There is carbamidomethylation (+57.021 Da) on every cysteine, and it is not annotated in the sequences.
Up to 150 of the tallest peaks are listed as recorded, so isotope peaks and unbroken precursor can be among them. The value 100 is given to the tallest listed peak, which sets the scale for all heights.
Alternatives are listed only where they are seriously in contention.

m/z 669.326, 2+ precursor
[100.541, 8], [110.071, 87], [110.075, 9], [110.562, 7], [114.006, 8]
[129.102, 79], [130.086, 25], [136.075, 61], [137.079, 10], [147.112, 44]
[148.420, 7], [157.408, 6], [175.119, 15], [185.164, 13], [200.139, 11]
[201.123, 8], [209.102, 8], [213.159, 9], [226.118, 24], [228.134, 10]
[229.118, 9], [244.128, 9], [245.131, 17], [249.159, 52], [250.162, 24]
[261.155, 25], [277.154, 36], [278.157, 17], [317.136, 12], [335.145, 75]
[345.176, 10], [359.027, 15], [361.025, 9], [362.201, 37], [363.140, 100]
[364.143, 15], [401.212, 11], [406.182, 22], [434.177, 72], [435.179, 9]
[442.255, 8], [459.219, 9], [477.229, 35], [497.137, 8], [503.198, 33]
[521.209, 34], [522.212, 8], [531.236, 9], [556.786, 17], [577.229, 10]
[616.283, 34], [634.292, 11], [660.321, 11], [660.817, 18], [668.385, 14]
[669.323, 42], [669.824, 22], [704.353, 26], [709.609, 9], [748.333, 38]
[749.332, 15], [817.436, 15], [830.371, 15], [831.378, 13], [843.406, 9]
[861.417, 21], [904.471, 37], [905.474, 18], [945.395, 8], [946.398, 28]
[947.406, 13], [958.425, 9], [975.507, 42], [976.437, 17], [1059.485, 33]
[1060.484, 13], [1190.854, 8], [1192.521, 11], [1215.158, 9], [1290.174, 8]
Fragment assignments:
ion	m/z
y1+ +K	147.11
y2+ +N	261.16
y3+ +T	362.20
y4+ +D	477.23
y6+ +NI	704.35
y7+ +I	817.44
y8+ +S	904.47
y9+ +A	975.51
y10++ +H	556.79
b4+	363.14
b5+ +A	434.18
b6+ +S	521.21
b7+ +I	634.29
b8+ +N	748.33
b9+ +I	861.42
b10+ +D	976.44
y1-H2O+	129.10
y1-NH3+	130.09
y2-NH3+	244.13
y3-NH3+	345.18
y4-H2O+	459.22
b6-H2O+	503.20
b7-H2O+	616.28
b9-H2O+	843.41
b10-H2O+	958.43
b11-H2O+	1059.49
a4+	335.15
a5+	406.18
prec-H2O++	660.32
prec-NH3++	660.82
prec++	669.32
int. IN-CO	200.14
int. SI	201.12
int. HA	209.10
int. IN	228.13
int. ID	229.12
imm(H)	110.07
b4+ 13C	364.14
b5+ 13C	435.18
b6+ 13C	522.21
prec++ 13C	669.82
b8+ 13C	749.33
y8+ 13C	905.47
b11-H2O+ 13C	1060.48
Best candidate: AN(-17.03)GHASINIDTNK
How sure: likely

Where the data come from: Sampled organism(s): Sparus aurata. Recorded for this sample: material: liver; trial: overcrowding; time: 54 days. Peptides were generated by digestion with trypsin. For these measurements the instrument was Q Exactive.